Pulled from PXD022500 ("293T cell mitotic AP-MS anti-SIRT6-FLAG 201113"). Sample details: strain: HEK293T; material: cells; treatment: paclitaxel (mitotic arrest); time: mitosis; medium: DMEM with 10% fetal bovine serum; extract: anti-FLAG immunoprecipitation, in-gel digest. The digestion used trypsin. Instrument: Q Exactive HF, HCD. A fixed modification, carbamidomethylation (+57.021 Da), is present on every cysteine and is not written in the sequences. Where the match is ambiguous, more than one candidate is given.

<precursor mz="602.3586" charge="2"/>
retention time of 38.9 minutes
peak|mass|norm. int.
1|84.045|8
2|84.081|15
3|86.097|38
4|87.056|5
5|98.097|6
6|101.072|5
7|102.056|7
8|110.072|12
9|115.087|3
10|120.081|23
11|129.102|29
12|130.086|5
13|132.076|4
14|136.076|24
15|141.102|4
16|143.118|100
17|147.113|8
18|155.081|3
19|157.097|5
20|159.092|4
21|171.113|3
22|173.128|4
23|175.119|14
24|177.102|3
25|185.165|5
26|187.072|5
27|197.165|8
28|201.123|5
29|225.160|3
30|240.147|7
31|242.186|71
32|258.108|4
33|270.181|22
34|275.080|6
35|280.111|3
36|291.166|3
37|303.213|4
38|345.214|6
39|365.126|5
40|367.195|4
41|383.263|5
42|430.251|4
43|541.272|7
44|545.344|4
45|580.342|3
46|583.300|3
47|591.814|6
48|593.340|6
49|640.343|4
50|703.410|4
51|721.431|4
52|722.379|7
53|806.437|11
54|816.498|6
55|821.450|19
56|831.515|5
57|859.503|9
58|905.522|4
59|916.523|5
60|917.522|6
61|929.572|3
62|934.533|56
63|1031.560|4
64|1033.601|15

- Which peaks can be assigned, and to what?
  y1 +K	147.113
y2 +R	303.213
y4 +EL	545.344
y6 +EF	821.450
y7 +L	934.533
y8 +V	1033.601
b2 +VA	171.113
b3 +V	270.181
b4 +L	383.263
y1-18	129.102
y1-17	130.086
y7-18	916.523
a2	143.118
a3	242.186
E-18 immonium	84.045
K-17 immonium	84.081
L/I immonium	86.097
E immonium	102.056
F immonium	120.081

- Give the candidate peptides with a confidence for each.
  1. VAVLEFELRK, firm, 99%

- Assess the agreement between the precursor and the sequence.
  Against the calculated m/z of 602.3584, the error is +0.3 ppm.

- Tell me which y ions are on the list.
  y1, y2, y4, y6, y7 and y8.

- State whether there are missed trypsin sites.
  The sequence shows 1: after R9.